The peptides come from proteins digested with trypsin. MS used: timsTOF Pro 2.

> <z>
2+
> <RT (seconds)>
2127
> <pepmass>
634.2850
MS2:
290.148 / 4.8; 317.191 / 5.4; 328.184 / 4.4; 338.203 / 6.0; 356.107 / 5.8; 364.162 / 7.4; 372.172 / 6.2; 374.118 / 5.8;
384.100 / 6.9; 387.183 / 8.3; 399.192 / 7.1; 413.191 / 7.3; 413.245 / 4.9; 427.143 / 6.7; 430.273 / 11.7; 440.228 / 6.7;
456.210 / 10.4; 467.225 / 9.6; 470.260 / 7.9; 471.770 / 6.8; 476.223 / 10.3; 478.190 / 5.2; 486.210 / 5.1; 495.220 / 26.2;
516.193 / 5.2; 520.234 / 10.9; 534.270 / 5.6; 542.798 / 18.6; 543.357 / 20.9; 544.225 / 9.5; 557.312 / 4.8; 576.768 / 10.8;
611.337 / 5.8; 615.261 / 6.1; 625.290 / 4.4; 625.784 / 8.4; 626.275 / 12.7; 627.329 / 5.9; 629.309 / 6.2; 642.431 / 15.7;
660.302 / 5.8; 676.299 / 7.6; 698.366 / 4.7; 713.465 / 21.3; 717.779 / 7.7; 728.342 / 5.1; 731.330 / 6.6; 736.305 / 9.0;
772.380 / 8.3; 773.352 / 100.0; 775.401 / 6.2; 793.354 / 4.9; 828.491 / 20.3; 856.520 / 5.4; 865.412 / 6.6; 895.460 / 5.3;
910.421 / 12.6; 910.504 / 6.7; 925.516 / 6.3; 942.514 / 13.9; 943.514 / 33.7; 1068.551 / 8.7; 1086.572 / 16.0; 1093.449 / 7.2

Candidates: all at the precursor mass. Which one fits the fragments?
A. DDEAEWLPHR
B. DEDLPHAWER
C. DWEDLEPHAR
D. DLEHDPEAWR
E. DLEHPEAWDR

It is E, DLEHPEAWDR. Matched b and y fragment ions: 2 for A, 2 for B, 2 for C, 7 for D and 10 for E.

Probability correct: 99%
Peaks accounted for: 290.148 y2; 476.223 y3; 676.299 y5; 773.352 y6; 387.183 y6(2+); 910.421 y7; 520.234 y8(2+); 576.768 y9(2+); 495.220 b4; 1093.449 b9; 467.225 a4; 625.290 p-H2O(2+); 625.784 p-NH3(2+); 364.162 internal EHP